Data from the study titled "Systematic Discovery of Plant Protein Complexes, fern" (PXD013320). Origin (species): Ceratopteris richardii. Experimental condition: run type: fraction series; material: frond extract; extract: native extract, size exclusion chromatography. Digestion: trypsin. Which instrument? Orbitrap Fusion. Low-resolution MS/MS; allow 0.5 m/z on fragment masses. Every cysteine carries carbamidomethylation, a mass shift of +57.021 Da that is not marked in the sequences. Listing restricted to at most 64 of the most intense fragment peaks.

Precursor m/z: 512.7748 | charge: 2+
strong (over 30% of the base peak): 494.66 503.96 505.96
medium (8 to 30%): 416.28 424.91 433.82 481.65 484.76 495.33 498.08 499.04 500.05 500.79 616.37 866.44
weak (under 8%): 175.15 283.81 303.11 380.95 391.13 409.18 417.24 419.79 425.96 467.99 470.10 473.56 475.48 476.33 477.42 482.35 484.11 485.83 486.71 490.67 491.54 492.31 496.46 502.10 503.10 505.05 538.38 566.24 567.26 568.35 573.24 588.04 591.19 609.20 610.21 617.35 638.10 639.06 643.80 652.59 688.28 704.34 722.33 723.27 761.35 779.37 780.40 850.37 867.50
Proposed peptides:
- GTSYTVLQR | 99%
Elemental formula: C44H73N13O15
Intensity explained: 42%
Protein match: Protein RETICULATA-RELATED 4, chloroplastic-like (KP509_29G029100, A0A8T2R7Z9)
Protein positions: 280-288
Precursor neutral mass: 1023.535 Da
Fragment ions: 175.15: y1, 303.11: y2, 391.13: b4-H2O, 409.18: b4, 416.28: y3, 417.24: y3 iso1, 424.91: y7-H2O 2+, 433.82: y7 2+, 503.96: precursor-H2O 2+, 591.19: b6-H2O, 609.20: b6, 610.21: b6 iso1, 616.37: y5, 617.35: y5 iso1, 704.34: b7-H2O, 722.33: b7, 761.35: y6-H2O, 779.37: y6, 780.40: y6 iso1, 850.37: b8, 866.44: y7, 867.50: y7 iso1